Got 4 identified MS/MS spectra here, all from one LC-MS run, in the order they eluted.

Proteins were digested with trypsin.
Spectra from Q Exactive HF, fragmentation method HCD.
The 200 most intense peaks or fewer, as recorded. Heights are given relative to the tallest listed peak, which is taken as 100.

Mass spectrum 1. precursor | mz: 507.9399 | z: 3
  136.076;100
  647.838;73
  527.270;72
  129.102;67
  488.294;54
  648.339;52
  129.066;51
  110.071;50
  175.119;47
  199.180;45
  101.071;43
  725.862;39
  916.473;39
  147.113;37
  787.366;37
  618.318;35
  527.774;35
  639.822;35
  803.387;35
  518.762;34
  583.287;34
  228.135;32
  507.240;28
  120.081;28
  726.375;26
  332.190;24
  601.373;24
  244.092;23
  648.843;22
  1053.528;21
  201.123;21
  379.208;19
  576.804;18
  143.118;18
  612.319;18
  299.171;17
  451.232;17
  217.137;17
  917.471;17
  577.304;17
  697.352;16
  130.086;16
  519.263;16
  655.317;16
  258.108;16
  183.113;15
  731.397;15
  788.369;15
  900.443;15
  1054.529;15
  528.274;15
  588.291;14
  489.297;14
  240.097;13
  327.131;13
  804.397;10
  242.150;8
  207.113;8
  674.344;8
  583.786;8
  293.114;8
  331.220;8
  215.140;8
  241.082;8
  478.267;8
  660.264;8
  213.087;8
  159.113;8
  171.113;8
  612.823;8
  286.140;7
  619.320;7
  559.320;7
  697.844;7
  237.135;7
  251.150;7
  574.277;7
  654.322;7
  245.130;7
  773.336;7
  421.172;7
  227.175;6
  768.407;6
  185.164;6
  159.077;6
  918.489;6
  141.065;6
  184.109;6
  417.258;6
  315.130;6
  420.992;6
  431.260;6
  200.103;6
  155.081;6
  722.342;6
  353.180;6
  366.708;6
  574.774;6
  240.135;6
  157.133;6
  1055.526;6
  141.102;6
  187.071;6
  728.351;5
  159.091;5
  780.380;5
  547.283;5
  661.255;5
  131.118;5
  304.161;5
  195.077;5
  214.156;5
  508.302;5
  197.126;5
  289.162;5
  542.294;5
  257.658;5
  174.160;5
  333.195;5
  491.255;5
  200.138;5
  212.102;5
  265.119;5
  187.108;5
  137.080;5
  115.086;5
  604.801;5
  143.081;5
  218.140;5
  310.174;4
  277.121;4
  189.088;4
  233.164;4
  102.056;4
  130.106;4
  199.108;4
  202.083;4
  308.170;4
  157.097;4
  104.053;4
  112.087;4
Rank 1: AGVAAVHLEDQVGQK
Estimated probability: 99%
Elemental formula: C65H108N20O22
Theoretical neutral mass: 1520.7947 Da
Cleavages seen: 12 of 14
Fragment assignments: 647.838 (y12^2), 527.270 (y9^2), 129.102 (y1-H2O), 648.339 (y12^2 iso1), 129.066 (b2), 110.071 (imm H), 101.071 (a2), 916.473 (y8), 147.113 (y1), 527.774 (y9^2 iso1), 803.387 (y7), 518.762 (y9-NH3^2), 228.135 (b3), 332.190 (y3), 648.843 (y12^2 iso2), 1053.528 (y9), 379.208 (int(AAVH)), 576.804 (y10^2), 612.319 (y11^2), 299.171 (b4), 917.471 (y8 iso1), 577.304 (y10^2 iso1), 130.086 (y1-NH3), 519.263 (y9-NH3^2 iso1), 1054.529 (y9 iso1), 528.274 (y9^2 iso2), 804.397 (y7 iso1), 242.150 (int(VAA)), 674.344 (y6), 612.823 (y11^2 iso1), 559.320 (y5), 431.260 (y4), 1055.526 (y9 iso2), 542.294 (y5-NH3), 333.195 (y3 iso1), 200.138 (a3), 102.056 (imm E), 130.106 (y1-H2O iso1), 308.170 (int(AVH))

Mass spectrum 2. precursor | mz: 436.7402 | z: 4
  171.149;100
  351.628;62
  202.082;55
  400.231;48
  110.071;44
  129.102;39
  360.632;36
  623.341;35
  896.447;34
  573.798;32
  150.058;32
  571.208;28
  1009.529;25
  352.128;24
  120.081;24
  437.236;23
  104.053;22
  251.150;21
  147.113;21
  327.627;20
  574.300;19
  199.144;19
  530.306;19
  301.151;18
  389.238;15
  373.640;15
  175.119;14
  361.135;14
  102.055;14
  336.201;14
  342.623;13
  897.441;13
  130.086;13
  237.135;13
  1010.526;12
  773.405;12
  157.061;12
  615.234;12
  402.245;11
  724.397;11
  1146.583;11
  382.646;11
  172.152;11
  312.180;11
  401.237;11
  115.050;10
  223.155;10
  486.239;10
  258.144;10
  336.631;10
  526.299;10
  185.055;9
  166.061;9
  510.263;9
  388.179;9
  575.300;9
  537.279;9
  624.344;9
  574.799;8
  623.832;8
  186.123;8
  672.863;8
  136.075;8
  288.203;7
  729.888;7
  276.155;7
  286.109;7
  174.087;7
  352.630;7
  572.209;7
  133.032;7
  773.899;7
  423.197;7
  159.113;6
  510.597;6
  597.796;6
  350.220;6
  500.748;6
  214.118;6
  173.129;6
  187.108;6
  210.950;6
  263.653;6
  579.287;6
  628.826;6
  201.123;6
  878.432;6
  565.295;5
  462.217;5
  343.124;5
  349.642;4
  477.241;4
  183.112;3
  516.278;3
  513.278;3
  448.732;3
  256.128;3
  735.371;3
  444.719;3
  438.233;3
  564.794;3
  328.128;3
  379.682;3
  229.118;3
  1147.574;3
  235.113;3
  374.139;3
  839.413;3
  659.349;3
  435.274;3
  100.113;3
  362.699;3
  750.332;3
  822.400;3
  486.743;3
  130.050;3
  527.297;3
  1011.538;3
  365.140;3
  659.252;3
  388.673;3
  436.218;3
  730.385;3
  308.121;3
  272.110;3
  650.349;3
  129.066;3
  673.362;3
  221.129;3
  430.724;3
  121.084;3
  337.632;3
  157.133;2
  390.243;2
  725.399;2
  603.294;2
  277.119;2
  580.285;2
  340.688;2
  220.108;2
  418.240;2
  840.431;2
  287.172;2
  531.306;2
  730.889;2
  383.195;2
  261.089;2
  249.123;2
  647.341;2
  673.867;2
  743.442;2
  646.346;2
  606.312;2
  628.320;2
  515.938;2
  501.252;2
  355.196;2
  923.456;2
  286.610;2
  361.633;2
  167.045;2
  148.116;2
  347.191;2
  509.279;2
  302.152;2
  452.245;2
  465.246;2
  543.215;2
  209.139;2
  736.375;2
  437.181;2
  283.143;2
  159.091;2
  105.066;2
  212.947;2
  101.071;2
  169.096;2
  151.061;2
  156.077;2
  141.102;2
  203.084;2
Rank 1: VVSNVVHLGDTPHLEK
Estimated probability: 99%
Elemental formula: C77H126N22O24
Theoretical neutral mass: 1742.9315 Da
Cleavages seen: 12 of 15
Fragment assignments: 171.149 (a2), 110.071 (imm H), 129.102 (y1-H2O), 896.447 (y8), 573.798 (y10^2), 1009.529 (y9), 147.113 (y1), 574.300 (y10^2 iso1), 199.144 (b2), 301.151 (int(VSN)), 389.238 (y3), 102.055 (imm E), 336.201 (int(VVH)), 130.086 (y1-NH3), 1010.526 (y9 iso1), 773.405 (y14^2), 724.397 (y6), 1146.583 (y10), 172.152 (a2 iso1), 312.180 (y5^2), 258.144 (y2-H2O), 526.299 (y4), 575.300 (y10^2 iso3), 574.799 (y10^2 iso2), 672.863 (y12^2), 729.888 (y13^2), 276.155 (y2), 773.899 (y14^2 iso1), 423.197 (int(HLGD)), 350.220 (int(VHL)), 263.653 (y4^2), 878.432 (y8-H2O), 564.794 (y10-H2O^2), 362.699 (y6^2), 822.400 (y7-NH3), 1011.538 (y9 iso2), 730.385 (y13^2 iso1), 673.362 (y12^2 iso1), 390.243 (y3 iso1), 725.399 (y6 iso1), 730.889 (y13^2 iso2), 383.195 (b4-NH3), 673.867 (y12^2 iso2), 515.938 (y14^3), 148.116 (y1 iso1), 302.152 (int(VSN) iso1)

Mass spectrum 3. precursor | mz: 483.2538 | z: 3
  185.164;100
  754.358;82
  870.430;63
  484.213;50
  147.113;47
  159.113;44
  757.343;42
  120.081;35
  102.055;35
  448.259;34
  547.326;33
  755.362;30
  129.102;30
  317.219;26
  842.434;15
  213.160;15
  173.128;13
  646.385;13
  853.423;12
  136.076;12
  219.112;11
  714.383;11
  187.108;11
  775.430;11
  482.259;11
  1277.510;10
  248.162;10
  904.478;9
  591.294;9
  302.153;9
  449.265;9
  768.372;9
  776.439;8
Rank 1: AGNTSLEEVVMAVK
Estimated probability: 99%
Elemental formula: C61H106N16O22S
Theoretical neutral mass: 1446.7388 Da
Cleavages seen: 7 of 13
Fragment assignments: 147.113 (y1), 159.113 (y3^2), 102.055 (imm E), 448.259 (y4), 547.326 (y5), 129.102 (y1-H2O), 317.219 (y3), 646.385 (y6), 775.430 (y7), 904.478 (y8), 302.153 (int(VMA)), 449.265 (y4 iso1), 776.439 (y7 iso1)

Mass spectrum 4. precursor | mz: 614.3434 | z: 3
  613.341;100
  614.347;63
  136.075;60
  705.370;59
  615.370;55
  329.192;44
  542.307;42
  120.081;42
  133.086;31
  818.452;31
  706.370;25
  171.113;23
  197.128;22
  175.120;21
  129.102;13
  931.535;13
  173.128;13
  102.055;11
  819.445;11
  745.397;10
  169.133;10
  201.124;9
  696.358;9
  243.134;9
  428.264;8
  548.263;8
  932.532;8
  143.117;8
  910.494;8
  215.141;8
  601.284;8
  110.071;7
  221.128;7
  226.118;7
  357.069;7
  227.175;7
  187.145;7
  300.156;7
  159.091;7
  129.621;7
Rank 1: VAESVDLPVILYNVPGR
Estimated probability: 99%
Elemental formula: C84H137N21O25
Theoretical neutral mass: 1840.0094 Da
Cleavages seen: 10 of 16
Fragment assignments: 614.347 (precursor^3), 136.075 (imm Y), 705.370 (y6), 329.192 (y3), 542.307 (y5), 818.452 (y7), 706.370 (y6 iso1), 171.113 (b2), 197.128 (int(PV)), 175.120 (y1), 931.535 (y8), 102.055 (imm E), 169.133 (int(PV-CO)), 696.358 (b7-H2O), 428.264 (y4), 932.532 (y8 iso1), 143.117 (a2), 910.494 (b9), 601.284 (b6), 227.175 (int(IL)), 300.156 (b3)